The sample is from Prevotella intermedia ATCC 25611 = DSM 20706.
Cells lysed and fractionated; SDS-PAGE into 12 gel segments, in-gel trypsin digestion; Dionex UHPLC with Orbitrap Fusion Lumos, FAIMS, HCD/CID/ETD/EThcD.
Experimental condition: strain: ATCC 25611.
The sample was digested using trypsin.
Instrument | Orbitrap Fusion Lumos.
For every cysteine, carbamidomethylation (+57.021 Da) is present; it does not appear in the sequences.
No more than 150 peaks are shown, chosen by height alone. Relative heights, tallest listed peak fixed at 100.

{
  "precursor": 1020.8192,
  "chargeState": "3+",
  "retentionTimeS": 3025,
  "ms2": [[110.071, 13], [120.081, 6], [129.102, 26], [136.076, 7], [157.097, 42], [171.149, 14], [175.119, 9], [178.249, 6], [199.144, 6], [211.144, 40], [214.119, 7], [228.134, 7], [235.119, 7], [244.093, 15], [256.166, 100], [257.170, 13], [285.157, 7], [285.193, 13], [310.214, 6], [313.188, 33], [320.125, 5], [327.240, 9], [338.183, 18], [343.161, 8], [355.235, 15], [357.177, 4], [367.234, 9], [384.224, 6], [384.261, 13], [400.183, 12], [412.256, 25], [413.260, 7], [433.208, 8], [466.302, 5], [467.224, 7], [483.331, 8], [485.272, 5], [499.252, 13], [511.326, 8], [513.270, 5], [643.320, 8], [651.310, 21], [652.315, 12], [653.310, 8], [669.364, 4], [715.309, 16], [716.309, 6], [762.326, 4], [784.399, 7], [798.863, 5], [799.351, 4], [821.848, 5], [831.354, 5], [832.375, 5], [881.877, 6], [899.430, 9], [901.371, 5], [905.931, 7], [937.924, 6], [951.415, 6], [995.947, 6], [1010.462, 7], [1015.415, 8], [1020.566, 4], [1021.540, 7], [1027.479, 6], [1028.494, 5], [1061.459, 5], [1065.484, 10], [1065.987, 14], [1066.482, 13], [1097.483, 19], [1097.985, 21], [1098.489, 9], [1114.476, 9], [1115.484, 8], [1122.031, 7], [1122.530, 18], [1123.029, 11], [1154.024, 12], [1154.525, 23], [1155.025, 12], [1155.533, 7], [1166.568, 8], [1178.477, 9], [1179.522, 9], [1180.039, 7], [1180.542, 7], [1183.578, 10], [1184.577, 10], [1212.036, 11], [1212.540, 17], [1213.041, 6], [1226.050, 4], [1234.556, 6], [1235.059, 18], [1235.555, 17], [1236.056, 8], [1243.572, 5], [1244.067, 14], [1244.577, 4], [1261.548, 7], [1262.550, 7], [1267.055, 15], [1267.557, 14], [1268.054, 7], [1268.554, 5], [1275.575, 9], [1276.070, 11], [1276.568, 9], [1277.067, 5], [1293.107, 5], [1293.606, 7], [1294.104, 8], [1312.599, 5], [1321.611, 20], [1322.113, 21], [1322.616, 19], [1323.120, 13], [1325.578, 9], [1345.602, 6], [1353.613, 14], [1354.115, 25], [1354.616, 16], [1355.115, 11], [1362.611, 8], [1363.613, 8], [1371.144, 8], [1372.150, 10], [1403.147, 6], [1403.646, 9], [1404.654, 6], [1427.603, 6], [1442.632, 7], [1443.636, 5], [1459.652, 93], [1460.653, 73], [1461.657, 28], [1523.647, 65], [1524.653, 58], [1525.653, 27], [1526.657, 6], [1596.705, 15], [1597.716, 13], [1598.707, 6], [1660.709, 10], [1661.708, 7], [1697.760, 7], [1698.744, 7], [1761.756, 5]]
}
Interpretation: GVVVGVQDIGFDLTHPTFYNADM(ox)TEYR - 99%
PTMs: oxidation on M23; Formula: C137H202N34O44S; Calculated monoisotopic mass: 3059.4335 Da; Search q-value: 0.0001
Marked peaks:
- 256.17: b3
- 1459.65: y12-CH4SO
- 1460.65: y12-CH4SO iso1
- 1523.65: y12
- 1524.65: y12 iso1
- 157.10: b2
- 1461.66: y12-CH4SO iso2
- 1525.65: y12 iso2
- 129.10: a2
- 1354.12: y23++ iso1
- 412.26: b5
- 1154.53: y19++ iso1
- 651.31: y5-CH4SO
- 1097.99: y18++ iso1
- 1322.11: y23-CH4SO++ iso1
- 1321.61: y23-CH4SO++
- 1322.62: y23-CH4SO++ iso2
- 1097.48: y18++
- 1122.53: y19-CH4SO++ iso1
- 338.18: y2
- 715.31: y5
- 1354.62: y23++ iso2
- 1267.06: y21-NH3++
- 1596.71: y13-CH4SO
- 355.24: b4
- 1267.56: y21-NH3++ iso1
- 1353.61: y23++
- 1065.99: y18-CH4SO++ iso1
- 1323.12: y23-CH4SO++ iso3
- 1597.72: y13-CH4SO iso1
- 1066.48: y18-CH4SO++ iso2
- 384.26: a5
- 110.07: imm. H
- 257.17: b3 iso1
- 652.32: y5-CH4SO iso1
- 1154.02: y19++
- 400.18: GVQD internal
- 1155.03: y19++ iso2
- 1123.03: y19-CH4SO++ iso2
- 1355.12: y23++ iso3
- 1276.07: y21++ iso1
- 1660.71: y13
- 1065.48: y18-CH4SO++
- 327.24: a4
- 175.12: y1
- 1276.57: y21++ iso2
- 1275.58: y21++
- 1178.48: y9
- 1114.48: y9-CH4SO
- 1098.49: y18++ iso2
- 1403.65: y24++ iso1
- 343.16: VQD internal
- 483.33: a6
- 511.33: b6
- 1115.48: y9-CH4SO iso1
- 1015.42: y8
- 433.21: DIGF internal
- 1371.14: y24-CH4SO++
- 1697.76: y14-CH4SO
- 1261.55: y10-CH4SO
- 285.16: GVQ internal
- 1122.03: y19-CH4SO++
- 413.26: b5 iso1
- 1268.05: y21-NH3++ iso2
- 136.08: imm. Y
- 1661.71: y13 iso1
- 905.93: y15-CH4SO++
- 1262.55: y10-CH4SO iso1
- 1155.53: y19++ iso3
- 467.22: y3
- 951.42: y8-CH4SO
- 384.22: VGVQ internal
- 1598.71: y13-CH4SO iso2
- 1403.15: y24++
- 716.31: y5 iso1
- 120.08: imm. F
- 1526.66: y12 iso3
- 937.92: y15++
- 320.13: GFD internal
- 821.85: y13-H2O++
- 1761.76: y14
- 1268.55: y21-NH3++ iso3
- 901.37: y7
- 1277.07: y21++ iso3
- 1243.57: y21-CH4SO++
- 357.18: QDI internal
- 762.33: y12++